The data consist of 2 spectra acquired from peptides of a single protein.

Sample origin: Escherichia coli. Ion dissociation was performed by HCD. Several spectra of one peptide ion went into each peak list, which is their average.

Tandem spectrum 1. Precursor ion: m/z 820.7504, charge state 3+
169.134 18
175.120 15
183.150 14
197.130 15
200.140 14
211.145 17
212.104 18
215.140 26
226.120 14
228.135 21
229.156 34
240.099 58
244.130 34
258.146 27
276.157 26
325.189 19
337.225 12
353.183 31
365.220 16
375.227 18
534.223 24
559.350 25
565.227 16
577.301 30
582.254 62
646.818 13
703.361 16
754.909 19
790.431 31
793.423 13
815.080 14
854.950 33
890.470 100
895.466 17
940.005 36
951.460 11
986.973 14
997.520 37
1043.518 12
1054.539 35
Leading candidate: Q[Gln->pyro-Glu]QLNDVAEAHELLRDADALVEK
Confidence in the match: confident, 99%
Annotation: y2 +EK 276.157, y3 +V 375.227, y5 +AL 559.350, y13^2+ 754.909, y14^2+ +A 790.431, y15^2+ +E 854.950, y16^2+ +A 890.470, y17^2+ +V 940.005, y18^2+ +D 997.520, y19^2+ +N 1054.539, y19^3+ 703.361, b2 +Q[Gln->pyro-Glu]Q 240.099, b3 +L 353.183, b5 +ND 582.254, b17^2+ 951.460, b18^2+ +A 986.973, b19^2+ +L 1043.518, y2-H2O 258.146, b5-NH3 565.227, a2 212.104, a3 325.189, precursor-NH3^3+ 815.080, int LN-CO 200.140, int LN 228.135

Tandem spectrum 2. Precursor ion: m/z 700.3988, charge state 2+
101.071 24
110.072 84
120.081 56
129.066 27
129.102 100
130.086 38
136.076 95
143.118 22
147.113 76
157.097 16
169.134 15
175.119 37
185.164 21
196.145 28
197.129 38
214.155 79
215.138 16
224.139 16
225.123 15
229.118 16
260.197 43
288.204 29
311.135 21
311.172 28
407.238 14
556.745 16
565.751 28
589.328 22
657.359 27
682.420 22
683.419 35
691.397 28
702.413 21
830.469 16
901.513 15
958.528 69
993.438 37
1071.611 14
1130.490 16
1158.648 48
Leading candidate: QISLGAQLNQTVK
Confidence in the match: confident, 99%
Annotation: y1 +K 147.113, y5 589.328, y6 +L 702.413, y7 +Q 830.469, y8 +A 901.513, y9 +G 958.528, y10 +L 1071.611, y11 +S 1158.648, y1-H2O 129.102, y1-NH3 130.086, b2-H2O 224.139, b2-NH3 225.123, b3-H2O 311.172, a1 101.071, a2 214.155, precursor-H2O^2+ 691.397

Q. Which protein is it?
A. Probable pyruvate-flavodoxin oxidoreductase (ydbK, P52647).

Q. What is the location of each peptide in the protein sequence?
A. QQLNDVAEAHELLRDADALVEK (934-955), QISLGAQLNQTVK (1039-1051).

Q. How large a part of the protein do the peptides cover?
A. 35 out of 1174 residues (3%).